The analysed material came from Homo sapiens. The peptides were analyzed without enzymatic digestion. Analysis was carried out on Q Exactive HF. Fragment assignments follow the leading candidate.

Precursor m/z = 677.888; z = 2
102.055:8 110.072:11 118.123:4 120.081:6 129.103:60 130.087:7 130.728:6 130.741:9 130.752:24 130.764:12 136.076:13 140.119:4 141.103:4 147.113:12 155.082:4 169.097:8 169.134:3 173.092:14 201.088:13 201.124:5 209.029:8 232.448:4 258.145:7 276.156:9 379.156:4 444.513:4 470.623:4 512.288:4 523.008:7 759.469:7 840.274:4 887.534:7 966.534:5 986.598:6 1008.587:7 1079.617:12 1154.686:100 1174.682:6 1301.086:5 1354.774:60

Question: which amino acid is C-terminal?
Lysine, symbol K.

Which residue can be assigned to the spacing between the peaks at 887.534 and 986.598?
The step is 99.064; valine (V) has residue mass 99.068 and matches it.

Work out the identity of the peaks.
ion	m/z
y1 +K	147.113
y2 +E	276.156
y6	759.469
y7 +Q	887.534
y8 +V	986.598
y10 +PA	1154.686
b2 +AE	201.088
b9	966.534
b10 +L	1079.617
y1-H2O	129.103
y1-NH3	130.087
y2-H2O	258.145
a2	173.092
p	1354.774
internal-PA-CO	141.103
internal-PA	169.097
imm(E)	102.055

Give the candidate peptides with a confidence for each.
AEPAVQRTLLEK - firm

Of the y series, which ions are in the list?
y1, y2, y6, y7, y8 and y10.

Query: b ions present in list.
b2, b9 and b10.